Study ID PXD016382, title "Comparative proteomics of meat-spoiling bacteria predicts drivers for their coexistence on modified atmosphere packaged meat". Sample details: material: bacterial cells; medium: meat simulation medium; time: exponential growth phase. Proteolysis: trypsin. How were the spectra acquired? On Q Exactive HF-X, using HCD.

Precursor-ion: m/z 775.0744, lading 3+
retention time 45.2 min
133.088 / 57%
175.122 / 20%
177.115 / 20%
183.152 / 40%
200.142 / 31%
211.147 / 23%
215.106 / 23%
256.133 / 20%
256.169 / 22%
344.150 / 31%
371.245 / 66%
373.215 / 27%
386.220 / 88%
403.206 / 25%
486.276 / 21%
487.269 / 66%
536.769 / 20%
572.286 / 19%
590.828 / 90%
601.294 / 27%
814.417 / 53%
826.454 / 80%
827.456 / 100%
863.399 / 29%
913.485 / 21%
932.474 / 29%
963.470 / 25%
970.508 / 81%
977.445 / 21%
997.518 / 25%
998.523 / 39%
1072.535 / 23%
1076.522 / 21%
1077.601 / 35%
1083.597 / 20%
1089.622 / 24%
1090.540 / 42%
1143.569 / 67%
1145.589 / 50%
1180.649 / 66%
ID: DKEKEEELAAPIGVNVDDPVR (secure, 99%)
Explained intensity: 36% | Cleavages seen: 9 of 20 | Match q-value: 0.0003 | Neutral mass: 2322.201 Da
Marked peaks: y1+ 175.12; y3+ 371.25; y4+ 486.28; y7+ 814.42; y8+ 913.49; y9+ 970.51; y10+ 1083.60; y11+ 1180.65; y11++ 590.83; b9+ 1072.54; b9++ 536.77; b10+ 1143.57; b10++ 572.29
Probable second peptide in the scan: VGVM[Oxidation]FGNPEITPGGR/2 at m/z 773.90, with b3+ 256.17; y4+ 386.22; b4+ 403.21; y5+ 487.27; y8+ 826.45; y10+ 997.52